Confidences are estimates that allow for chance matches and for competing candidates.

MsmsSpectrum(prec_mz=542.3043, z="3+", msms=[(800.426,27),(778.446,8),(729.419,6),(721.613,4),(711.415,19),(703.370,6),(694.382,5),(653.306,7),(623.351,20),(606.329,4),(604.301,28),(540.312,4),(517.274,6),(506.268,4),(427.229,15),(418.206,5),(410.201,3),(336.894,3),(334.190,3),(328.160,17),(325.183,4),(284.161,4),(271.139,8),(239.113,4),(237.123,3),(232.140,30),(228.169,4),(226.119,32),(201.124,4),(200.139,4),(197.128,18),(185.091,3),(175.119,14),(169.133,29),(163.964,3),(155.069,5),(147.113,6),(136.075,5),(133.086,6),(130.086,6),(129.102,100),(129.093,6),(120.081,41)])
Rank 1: (cam)-VNGVLTALPVSVADGR (confidence 0.75); or something else (confidence 0.25)
Neutral mass: 1623.891 Da
Annotation:
* 129.10 = a1
* 232.14 = y2
* 169.13 = PV-CO internal
* 604.30 = y6
* 800.43 = y8
* 623.35 = b6-H2O
* 197.13 = PV internal
* 328.16 = b3
* 427.23 = b4
* 175.12 = y1
* 271.14 = b2
* 517.27 = y5
* 703.37 = y7
* 694.38 = b7-H2O
* 418.21 = y4
* 540.31 = b5
* 284.16 = PVS internal
* 410.20 = b4-NH3

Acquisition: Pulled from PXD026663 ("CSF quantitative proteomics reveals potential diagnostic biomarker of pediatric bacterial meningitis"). This one is from Homo sapiens. Sample details: material: cerebrospinal fluid. Cleaved with trypsin. The experiment used Q Exactive as its mass spectrometer. These are deconvoluted peaks, so an ion of higher charge, the precursor included, can appear at its 1+ m/z.